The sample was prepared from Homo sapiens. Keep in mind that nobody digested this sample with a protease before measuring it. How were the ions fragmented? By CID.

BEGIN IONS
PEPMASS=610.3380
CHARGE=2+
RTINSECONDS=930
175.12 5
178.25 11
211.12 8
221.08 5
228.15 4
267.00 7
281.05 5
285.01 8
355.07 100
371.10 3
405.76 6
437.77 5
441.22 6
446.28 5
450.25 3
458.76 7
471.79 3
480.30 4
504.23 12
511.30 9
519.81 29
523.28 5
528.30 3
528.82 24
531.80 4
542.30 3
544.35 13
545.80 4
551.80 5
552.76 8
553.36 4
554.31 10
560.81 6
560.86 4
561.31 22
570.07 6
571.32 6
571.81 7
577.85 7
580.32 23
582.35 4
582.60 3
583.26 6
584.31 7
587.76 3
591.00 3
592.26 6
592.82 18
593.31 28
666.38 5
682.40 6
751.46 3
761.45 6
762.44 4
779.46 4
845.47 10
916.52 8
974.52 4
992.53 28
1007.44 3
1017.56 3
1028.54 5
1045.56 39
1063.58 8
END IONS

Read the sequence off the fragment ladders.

The 2+ precursor at m/z 610.3380 corresponds to a neutral mass of 1218.661 Da.

Here is the y series, read from the C-terminus and starting from water plus a proton (19.018):
y1 175.12: +156.10 = R
y3 441.22: +266.10 = a gap (could be E + H, in either order)
y4 554.31: +113.09 = L/I
y5 682.40: +128.09 = K
y6 845.47: +163.07 = Y
y7 992.53: +147.06 = F
Step from the last y ion to MH+: 227.14 = a gap (could be A + R, or L/I + N, or Q + V, in either order)

b ions: N-terminus first, starting mass one proton (1.007):
b2 228.15: +227.14 = a gap (could be A + R, or L/I + N, or Q + V, in either order)
b ion 666.38: +438.23 = an open gap
b ion 779.46: +113.08 = L/I
b ion 916.52: +137.06 = H
b ion 1045.56: +129.04 = E
Gap between the last b ion and the whole peptide (MH+, less water): 156.10 = R

That gives [gap 227.14]FYKLHER; these steps do not settle the rest. Leu and Ile weigh the same, so both are written L.

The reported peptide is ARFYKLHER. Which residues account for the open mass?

227.14 = AR (calculated 227.138)
The whole peptide comes to 1218.662 Da, against 1218.661 measured.

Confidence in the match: very strong
Peaks accounted for:
  175.12 y1
  211.12 b2-NH3
  228.15 b2
  441.22 y3
  450.25 b7-NH3^2
  458.76 b7^2
  523.28 b8^2
  554.31 y4
  666.38 b5
  682.40 y5
  751.46 a6
  761.45 b6-H2O
  762.44 b6-NH3
  779.46 b6
  845.47 y6
  916.52 b7
  974.52 y7-H2O
  992.53 y7
  1017.56 a8
  1028.54 b8-NH3
  1045.56 b8